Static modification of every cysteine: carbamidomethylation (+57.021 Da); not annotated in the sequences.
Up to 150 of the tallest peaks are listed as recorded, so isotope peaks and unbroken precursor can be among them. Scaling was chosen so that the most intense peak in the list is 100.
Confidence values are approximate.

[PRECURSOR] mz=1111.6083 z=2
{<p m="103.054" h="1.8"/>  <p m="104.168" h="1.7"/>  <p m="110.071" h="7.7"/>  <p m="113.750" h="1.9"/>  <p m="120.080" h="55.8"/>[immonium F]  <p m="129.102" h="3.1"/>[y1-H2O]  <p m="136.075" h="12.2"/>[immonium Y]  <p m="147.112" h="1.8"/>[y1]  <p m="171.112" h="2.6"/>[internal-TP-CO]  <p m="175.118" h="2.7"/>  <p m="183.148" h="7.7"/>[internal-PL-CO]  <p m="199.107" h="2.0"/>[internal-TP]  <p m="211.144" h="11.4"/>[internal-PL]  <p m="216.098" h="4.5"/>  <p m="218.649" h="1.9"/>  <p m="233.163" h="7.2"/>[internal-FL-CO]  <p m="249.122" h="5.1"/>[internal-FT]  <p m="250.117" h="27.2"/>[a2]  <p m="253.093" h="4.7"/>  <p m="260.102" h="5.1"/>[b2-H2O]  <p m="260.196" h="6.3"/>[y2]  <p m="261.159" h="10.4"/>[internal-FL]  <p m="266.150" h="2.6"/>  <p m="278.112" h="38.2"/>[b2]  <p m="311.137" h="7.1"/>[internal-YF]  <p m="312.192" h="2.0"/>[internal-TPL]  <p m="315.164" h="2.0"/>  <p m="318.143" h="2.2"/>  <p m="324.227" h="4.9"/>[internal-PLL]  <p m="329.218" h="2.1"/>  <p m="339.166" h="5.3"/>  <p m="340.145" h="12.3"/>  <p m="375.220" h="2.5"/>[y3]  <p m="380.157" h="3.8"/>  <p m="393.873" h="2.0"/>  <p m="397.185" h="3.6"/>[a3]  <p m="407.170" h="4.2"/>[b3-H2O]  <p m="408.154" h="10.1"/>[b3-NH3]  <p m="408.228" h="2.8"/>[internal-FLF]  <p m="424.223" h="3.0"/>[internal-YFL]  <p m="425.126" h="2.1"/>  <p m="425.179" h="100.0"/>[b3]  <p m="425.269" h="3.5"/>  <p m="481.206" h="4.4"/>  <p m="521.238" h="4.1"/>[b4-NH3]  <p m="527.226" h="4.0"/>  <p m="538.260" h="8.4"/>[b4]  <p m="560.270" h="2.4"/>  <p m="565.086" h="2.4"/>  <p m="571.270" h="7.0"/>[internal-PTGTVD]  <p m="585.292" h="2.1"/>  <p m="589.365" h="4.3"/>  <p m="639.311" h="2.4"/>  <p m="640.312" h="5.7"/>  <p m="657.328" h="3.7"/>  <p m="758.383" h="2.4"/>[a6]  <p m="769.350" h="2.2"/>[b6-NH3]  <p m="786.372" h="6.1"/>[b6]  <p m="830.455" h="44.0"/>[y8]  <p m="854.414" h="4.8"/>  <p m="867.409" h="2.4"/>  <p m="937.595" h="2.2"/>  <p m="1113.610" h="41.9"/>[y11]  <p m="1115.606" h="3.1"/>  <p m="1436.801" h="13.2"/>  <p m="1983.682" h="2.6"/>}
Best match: NYFLFTPLLPSVPTGTVDLK
Estimated confidence: 90%
Other contenders: none
Elemental formula: C107H164N22O29
Cleavages seen: 9 of 19
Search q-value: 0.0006
From protein: NADH:ubiquinone reductase (non-electrogenic) (DASC09_038460, A0AAV5QP78)
Protein positions: 126-145
Order not fixed by the main ion series: N1-Y2, F5-T6, P7-L9, P10-V12, P13-V17

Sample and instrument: Proteins were subjected to digestion with trypsin. The instrument used was Q Exactive. Fragment m/z values are singly charged equivalents where a charge could be assigned, and as recorded otherwise.